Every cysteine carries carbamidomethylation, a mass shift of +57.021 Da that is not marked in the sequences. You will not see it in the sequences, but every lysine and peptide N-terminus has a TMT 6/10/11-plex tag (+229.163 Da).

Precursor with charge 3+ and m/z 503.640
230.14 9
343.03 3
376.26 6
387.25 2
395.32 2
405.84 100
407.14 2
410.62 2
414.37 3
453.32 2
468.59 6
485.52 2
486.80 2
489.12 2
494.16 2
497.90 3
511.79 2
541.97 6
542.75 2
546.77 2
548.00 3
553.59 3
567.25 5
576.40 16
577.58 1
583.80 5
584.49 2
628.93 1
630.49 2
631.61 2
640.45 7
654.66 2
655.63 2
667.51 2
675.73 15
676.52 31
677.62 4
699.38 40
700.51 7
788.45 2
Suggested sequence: LAVADAVIEK + a sodium ion in place of a proton (+21.982 Da) (site open)
Reliability: 90%
Other possibilities: none in contention
Observed mass: 1507.898 Da
Fragment assignments:
230.14 9 ?
343.03 3 ?
376.26 6 y1
387.25 2 ?
395.32 2 ?
405.84 100 y5++
407.14 2 ?
410.62 2 ?
414.37 3 b2
453.32 2 ?
468.59 6 ?
485.52 2 ?
486.80 2 ?
489.12 2 ?
494.16 2 ?
497.90 3 ?
511.79 2 ?
541.97 6 ?
542.75 2 ?
546.77 2 ?
548.00 3 ?
553.59 3 ?
567.25 5 ?
576.40 16 ?
577.58 1 ?
583.80 5 y9++
584.49 2 ?
628.93 1 ?
630.49 2 ?
631.61 2 ?
640.45 7 y3
654.66 2 ?
655.63 2 ?
667.51 2 ?
675.73 15 ?
676.52 31 ?
677.62 4 ?
699.38 40 b5
700.51 7 b5 13C
788.45 2 ?

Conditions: The material is from Homo sapiens. Sample details: material: cell line lysate. Proteolytic enzyme: trypsin. Fragment spectra were generated by CID and measured on Orbitrap Fusion. Expect fragment mass errors of up to 0.5 m/z.